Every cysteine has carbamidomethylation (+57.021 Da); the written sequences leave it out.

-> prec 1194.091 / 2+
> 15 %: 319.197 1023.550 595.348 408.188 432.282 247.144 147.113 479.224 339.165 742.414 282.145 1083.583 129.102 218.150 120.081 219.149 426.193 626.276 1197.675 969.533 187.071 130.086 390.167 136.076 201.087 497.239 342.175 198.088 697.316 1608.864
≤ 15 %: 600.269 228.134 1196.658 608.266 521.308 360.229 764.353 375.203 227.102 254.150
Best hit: EGLGSAEATEM(ox)VLNNLFYITAK, 90%
PTMs: oxidation on M11
Formula: C105H167N25O36S
Calculated mass: 2386.1726 Da
Neutral mass: 2386.167 Da
What each peak is: y1 147.113 | y2 218.150 | y3 319.197 | y4 432.282 | y5 595.348 | y6 742.414 | y8 969.533 | y9 1083.583 | y10 1196.658 | b2 187.071 | y1-H2O 129.102 | y1-NH3 130.086 | y14-CH4SO 1608.864 | b3-H2O 282.145 | b4-H2O 339.165 | b5-H2O 426.193 | b6-H2O 497.239 | b7-H2O 626.276 | b8-H2O 697.316 | int(AE) 201.087 | int(LN) 228.134 | int(LNN) 342.175 | int(NLF) 375.203 | imm(F) 120.081 | imm(Y) 136.076

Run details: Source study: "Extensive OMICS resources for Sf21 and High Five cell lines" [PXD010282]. Species in the dataset: Spodoptera frugiperda and Trichoplusia ni. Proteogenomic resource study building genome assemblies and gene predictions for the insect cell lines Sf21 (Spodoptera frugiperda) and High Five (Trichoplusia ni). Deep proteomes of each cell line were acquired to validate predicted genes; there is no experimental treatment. Sample details: strain: Sf21; material: cells; extract: tryptic peptides, high pH reversed-phase prefractionated; method: MaxQuant Andromeda peak list, HCD FTMS. Proteolysis: trypsin. Peaks come from MaxQuant's processed lists, in which most multiply charged fragments are given as 1+.